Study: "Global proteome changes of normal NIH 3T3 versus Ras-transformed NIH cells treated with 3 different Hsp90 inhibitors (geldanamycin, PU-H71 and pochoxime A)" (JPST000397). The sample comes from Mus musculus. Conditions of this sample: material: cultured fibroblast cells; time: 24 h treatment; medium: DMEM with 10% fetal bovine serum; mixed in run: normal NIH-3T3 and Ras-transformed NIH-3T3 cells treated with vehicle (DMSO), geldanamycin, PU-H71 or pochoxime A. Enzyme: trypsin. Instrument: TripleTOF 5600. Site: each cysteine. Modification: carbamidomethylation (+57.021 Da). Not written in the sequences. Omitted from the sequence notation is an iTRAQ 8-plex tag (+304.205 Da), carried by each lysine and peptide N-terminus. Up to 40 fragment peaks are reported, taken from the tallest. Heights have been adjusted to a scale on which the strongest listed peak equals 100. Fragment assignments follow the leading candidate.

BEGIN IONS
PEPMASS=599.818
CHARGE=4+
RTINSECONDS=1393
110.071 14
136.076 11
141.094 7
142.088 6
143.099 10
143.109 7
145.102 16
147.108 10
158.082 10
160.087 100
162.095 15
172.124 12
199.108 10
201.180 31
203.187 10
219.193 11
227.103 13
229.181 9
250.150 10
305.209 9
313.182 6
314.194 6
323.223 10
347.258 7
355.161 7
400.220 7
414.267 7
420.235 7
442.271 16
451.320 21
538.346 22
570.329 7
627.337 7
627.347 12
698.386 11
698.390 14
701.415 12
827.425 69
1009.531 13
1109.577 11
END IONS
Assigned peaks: 451.320 = y1+ +K, 538.346 = y2+ +S, 701.415 = y3+ +Y, 442.271 = b1+ +H, 250.150 = b2++ +G, 570.329 = b3+ +A, 627.347 = b4+ +G, 698.390 = b5+ +A, 827.425 = b6+ +E, 1009.531 = b8-H2O+, 355.161 = int(PEQ), 110.071 = immonium H, 136.076 = immonium Y
Proposed peptide: HGAGAEISTVNPEQYSK
ID confidence: 99%
Other candidates: none found
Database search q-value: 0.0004